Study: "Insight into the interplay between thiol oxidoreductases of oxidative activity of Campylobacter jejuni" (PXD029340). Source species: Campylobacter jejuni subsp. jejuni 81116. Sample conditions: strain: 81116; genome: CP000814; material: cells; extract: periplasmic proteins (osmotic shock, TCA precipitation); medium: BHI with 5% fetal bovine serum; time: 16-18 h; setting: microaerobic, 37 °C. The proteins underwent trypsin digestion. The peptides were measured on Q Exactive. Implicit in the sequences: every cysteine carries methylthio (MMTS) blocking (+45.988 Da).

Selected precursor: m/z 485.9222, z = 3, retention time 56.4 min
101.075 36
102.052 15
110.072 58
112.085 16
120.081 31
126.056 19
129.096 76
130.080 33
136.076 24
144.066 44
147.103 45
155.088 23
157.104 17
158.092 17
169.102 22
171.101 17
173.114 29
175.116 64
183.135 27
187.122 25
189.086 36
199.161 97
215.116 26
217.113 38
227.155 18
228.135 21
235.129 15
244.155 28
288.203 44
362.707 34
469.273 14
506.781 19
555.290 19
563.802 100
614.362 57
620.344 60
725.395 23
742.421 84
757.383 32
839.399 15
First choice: DTINVRPNEELR
Confidence: secure, 99%
Alternatives: none in contention
Modified residues: none; Elemental formula: C60H102N20O22; Precursor mass error: -2.0 ppm; Share of listed intensity explained: 23%; Bonds covered: 5 of 11; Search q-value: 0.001; Neutral mass: 1454.745 Da; Order not shown by the fragments: D1-T2, V5-R6, P7-E10, L11-R12
Ions assigned: [(158.09, "y1-NH3"), (189.09, "a2"), (288.20, "y2"), (506.78, "y8++"), (555.29, "y9-NH3++"), (563.80, "y9++"), (620.34, "y10++"), (757.38, "y6")]